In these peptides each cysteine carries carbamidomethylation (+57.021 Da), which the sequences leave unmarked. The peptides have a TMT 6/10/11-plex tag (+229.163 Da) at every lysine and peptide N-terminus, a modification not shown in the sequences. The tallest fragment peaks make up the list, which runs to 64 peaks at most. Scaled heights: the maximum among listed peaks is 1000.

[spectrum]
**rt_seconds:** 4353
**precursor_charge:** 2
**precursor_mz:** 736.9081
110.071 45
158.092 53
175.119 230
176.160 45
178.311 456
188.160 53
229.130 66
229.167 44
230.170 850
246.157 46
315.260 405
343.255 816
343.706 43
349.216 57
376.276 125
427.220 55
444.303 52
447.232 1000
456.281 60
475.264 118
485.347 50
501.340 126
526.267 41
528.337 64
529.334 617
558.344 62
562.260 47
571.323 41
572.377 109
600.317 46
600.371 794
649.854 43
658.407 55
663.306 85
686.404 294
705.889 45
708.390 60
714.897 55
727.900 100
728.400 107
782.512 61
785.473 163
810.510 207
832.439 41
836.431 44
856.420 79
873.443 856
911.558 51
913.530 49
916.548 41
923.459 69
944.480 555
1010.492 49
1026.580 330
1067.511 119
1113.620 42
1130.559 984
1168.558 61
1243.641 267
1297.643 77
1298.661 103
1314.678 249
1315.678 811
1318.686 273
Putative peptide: LWAPITDSNAR (very strong, 99%)
Modified residues: only the fixed ones
Molecular formula: C63[13C]4H106N17[15N]O19
Calculated mass: 1471.7986 Da
Mass error: +2.1 ppm
Bond coverage: 9 of 10
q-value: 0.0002
Neutral mass: 1471.802 Da
Peak annotations:
158.092,y1-NH3
175.119,y1
229.130,y2-NH3
230.170,tag ion
246.157,y2
315.260,a1
343.255,b1
427.220,int. PITD
447.232,y4
501.340,a2
529.334,b2
562.260,y5
572.377,a3
600.371,b3
663.306,y6
727.900,precursor-H2O^2
728.400,precursor-NH3^2
782.512,a5
810.510,b5
856.420,y8-NH3
873.443,y8
911.558,b6
944.480,y9
1026.580,b7
1113.620,b8
1130.559,y10
Another precursor seems to contribute: TINQVQETGSSVFDATQR (3+, m/z 737.38): b2 444.303, y4 475.264, b3 558.344, b4 686.404, b5 785.473, y7 836.431, b6 913.530, y8 923.459, y9 1010.492, y10 1067.511, y11 1168.558

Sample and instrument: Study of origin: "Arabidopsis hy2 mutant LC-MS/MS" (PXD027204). Sample: Arabidopsis thaliana. Sample details: strain: Col-4; material: seedlings; genotype: wild type; medium: half-strength Murashige and Skoog, 1% sucrose, agar; fraction: 5. Proteins were subjected to digestion with trypsin. The measurements used Orbitrap Fusion Lumos as the mass spectrometer and HCD for fragmentation.